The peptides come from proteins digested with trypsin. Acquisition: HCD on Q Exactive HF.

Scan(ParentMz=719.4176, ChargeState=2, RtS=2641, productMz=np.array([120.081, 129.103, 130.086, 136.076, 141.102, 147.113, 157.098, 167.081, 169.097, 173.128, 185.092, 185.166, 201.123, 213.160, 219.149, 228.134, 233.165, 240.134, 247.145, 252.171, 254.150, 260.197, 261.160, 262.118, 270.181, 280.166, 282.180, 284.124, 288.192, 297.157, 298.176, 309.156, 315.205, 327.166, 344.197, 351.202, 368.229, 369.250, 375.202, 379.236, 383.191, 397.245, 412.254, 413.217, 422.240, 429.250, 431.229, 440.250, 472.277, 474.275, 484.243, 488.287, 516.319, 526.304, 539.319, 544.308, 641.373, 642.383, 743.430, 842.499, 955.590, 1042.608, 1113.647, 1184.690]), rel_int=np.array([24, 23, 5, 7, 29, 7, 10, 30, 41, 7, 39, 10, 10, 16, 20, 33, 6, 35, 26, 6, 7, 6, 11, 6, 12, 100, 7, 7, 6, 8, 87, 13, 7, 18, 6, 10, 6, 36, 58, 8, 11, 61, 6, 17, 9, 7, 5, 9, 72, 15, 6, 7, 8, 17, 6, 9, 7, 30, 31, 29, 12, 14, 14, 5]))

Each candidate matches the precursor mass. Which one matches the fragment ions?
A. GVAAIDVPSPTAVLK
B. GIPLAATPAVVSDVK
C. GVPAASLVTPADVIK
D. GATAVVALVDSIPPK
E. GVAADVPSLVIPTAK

C - GVPAASLVTPADVIK. The b and y ion matches total 6 for A, 1 for B, 12 for C, 1 for D and 4 for E.

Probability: 99%
Fragment assignments: a2 = 129.10 | y1-NH3 = 130.09 | y1 = 147.11 | b2 = 157.10 | b3 = 254.15 | y2 = 260.20 | y13++ = 641.37 | y6 = 642.38 | y7 = 743.43 | y8 = 842.50 | y9 = 955.59 | y10 = 1042.61 | y11 = 1113.65 | y12 = 1184.69